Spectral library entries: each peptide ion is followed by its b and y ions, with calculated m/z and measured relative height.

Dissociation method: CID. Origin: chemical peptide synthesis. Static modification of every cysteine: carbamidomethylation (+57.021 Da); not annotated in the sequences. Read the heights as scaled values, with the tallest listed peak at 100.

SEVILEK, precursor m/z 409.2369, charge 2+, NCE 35
147.113 2 y1
217.082 63 b2
276.155 5 y2
301.200 1 y5(2+)
316.150 19 b3
389.239 16 y3
429.234 5 b4
502.324 38 y4
542.318 3 b5
601.392 100 y5
671.361 4 b6
730.435 2 y6

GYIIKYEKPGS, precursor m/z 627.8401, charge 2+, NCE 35
221.092 16 b2
260.124 21 y3
288.181 2 b5(2+)
334.176 63 b3
340.666 2 y6(2+)
369.713 9 b6(2+)
388.219 17 y4
404.714 12 y7(2+)
447.260 19 b4
461.256 25 y8(2+)
498.282 2 b8(2+)
517.262 36 y5
546.808 7 b9(2+)
575.355 7 b5
599.329 11 y10(2+)
680.325 100 y6
738.419 24 b6
808.420 79 y7
867.461 31 b7
921.504 48 y8
995.556 31 b8
1034.588 4 y9

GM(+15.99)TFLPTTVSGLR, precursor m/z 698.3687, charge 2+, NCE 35
288.203 3 y2
306.112 3 b3
345.224 2 y3
415.740 1 y8(2+)
432.257 8 y4
453.180 4 b4
531.325 4 y5
566.264 25 b5
596.340 2 y11(2+)
632.373 4 y6
663.317 1 b6
669.858 8 y12(2+)
733.420 2 y7
830.473 100 y8
865.412 1 b8
943.557 24 y9
964.481 5 b9
1051.513 1 b10
1090.625 8 y10
1191.673 7 y11
1221.618 2 b12

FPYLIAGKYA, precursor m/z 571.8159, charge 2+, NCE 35
245.128 19 b2
253.118 45 y2
381.213 11 y3
408.192 28 b3
438.235 58 y4
445.760 8 b8(2+)
449.755 9 y8(2+)
498.282 77 y9(2+)
509.272 91 y5
521.276 47 b4
527.292 94 b9(2+)
622.356 79 y6
634.360 53 b5
705.397 43 b6
735.440 38 y7
762.419 15 b7
890.513 100 b8
898.503 51 y8
995.556 15 y9
1053.577 8 b9

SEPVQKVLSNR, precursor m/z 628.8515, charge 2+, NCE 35
217.082 1 b2
376.194 4 y3
413.203 3 b4
472.288 2 y8(2+)
489.278 8 y4
520.814 100 y9(2+)
541.262 3 b5
585.336 4 y10(2+)
588.346 11 y5
716.441 5 y6
768.425 2 b7
844.500 9 y7
881.509 2 b8
1040.621 4 y9

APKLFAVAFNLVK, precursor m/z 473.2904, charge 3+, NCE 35
147.113 6 y1
169.097 2 b2
205.642 2 b4(2+)
246.181 10 y2
279.176 1 b5(2+)
297.192 4 b3
310.692 12 y5(2+)
314.694 11 b6(2+)
346.211 58 y6(2+)
359.265 7 y3
364.229 71 b7(2+)
395.745 48 y7(2+)
399.747 92 b8(2+)
410.276 4 b4
431.263 17 y8(2+)
473.308 1 y4
504.797 1 y9(2+)
530.303 6 b10(2+)
557.345 4 b5
561.340 2 y10(2+)
586.845 13 b11(2+)
620.377 100 y5
625.387 5 y11(2+)
628.382 41 b6
636.379 21 b12(2+)
673.913 3 y12(2+)
691.414 81 y6
727.450 35 b7
790.482 6 y7
798.487 7 b8